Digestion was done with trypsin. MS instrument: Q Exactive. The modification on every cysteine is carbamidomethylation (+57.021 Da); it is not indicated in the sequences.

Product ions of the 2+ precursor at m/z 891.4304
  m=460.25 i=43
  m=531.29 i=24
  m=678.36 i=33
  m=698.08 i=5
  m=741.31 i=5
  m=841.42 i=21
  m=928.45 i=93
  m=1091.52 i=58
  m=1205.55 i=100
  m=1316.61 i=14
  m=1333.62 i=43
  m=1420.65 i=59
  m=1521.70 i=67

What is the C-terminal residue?
R (arginine).

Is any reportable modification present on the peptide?
Negative.

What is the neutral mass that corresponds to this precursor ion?
Applying (m/z − 1.00728) × 2 yields 1780.846 Da.

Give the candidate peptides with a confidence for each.
1. LFTSQNYSYFAPTSR (prob. 0.99)

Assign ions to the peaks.
460.25,y4
531.29,y5
678.36,y6
841.42,y7
928.45,y8
1091.52,y9
1205.55,y10
1333.62,y11
1420.65,y12
1521.70,y13